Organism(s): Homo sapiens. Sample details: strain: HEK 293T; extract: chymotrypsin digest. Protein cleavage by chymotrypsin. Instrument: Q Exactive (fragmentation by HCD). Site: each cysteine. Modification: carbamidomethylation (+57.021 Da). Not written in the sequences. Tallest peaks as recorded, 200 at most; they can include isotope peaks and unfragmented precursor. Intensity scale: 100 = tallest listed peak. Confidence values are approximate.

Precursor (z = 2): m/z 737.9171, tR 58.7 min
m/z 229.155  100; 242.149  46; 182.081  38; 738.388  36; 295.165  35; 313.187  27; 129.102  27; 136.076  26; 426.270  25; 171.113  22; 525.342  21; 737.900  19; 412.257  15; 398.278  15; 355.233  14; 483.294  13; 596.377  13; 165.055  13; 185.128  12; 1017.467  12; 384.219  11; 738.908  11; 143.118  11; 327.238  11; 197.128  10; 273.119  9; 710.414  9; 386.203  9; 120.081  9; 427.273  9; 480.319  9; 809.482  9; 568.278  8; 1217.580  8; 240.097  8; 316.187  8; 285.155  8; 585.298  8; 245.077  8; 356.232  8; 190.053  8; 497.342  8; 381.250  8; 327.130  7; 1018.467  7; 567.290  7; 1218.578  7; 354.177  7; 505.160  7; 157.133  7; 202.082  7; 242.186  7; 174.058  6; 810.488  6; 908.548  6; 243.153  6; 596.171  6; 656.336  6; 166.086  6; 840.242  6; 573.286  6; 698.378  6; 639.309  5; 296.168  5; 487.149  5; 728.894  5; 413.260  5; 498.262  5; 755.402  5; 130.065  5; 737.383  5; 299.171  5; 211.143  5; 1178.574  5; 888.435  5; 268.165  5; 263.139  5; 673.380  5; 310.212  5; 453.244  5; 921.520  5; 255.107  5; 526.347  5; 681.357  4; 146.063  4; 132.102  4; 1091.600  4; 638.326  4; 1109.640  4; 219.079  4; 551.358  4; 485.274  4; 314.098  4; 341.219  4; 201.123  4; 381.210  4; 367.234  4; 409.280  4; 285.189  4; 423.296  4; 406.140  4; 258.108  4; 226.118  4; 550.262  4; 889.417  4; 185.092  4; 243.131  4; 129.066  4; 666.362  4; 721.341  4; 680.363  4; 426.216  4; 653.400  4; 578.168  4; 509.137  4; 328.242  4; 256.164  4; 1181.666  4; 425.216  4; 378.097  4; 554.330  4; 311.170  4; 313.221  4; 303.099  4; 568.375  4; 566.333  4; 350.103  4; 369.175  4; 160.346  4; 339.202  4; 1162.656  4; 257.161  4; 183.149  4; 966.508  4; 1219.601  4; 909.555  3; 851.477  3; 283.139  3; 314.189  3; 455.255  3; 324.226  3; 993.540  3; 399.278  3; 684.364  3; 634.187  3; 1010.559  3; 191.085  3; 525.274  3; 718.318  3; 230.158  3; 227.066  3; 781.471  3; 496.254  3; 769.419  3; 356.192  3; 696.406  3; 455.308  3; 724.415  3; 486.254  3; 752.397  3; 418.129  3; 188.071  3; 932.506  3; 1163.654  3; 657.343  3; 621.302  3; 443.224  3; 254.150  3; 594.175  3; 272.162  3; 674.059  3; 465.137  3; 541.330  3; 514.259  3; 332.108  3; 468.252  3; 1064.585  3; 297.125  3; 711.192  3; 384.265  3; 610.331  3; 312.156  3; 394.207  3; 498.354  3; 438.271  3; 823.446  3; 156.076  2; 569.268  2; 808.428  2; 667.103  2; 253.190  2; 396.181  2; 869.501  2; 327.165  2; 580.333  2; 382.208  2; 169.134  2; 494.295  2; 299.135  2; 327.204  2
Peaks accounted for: [(182.081, "y1"), (295.165, "y2"), (171.113, "b2"), (242.149, "b3"), (355.233, "b4"), (426.270, "b5"), (525.342, "b6"), (596.377, "b7"), (653.400, "b8"), (710.414, "b9"), (809.482, "b10"), (908.548, "b11"), (1109.640, "b13"), (1162.656, "b14-H2O"), (143.118, "a2"), (327.238, "a4"), (398.278, "a5"), (497.342, "a6"), (254.150, "internal-SAL-H2O"), (255.107, "internal-NSA-H2O"), (256.164, "internal-ALA"), (272.162, "internal-SAL"), (273.119, "internal-NSA"), (285.155, "internal-VAGG"), (299.171, "internal-AVAG"), (313.187, "internal-VVN"), (386.203, "internal-NSAL"), (136.076, "immonium Y"), (243.153, "b3 13C"), (296.168, "y2 13C"), (314.189, "internal-VVN 13C"), (328.242, "a4 13C"), (399.278, "a5 13C"), (427.273, "b5 13C"), (526.347, "b6 13C"), (810.488, "b10 13C"), (909.555, "b11 13C"), (1163.654, "b14-H2O 13C")]
What it could be:
1. GLALAVAGGVVNSALY, 0.99
PTMs: none; Elemental formula: C67H111N17O20; Precursor error: +0.4 ppm; Bonds covered: 13 of 15; Protein match: Prohibitin 1 (PHB1, P35232); Species: Homo sapiens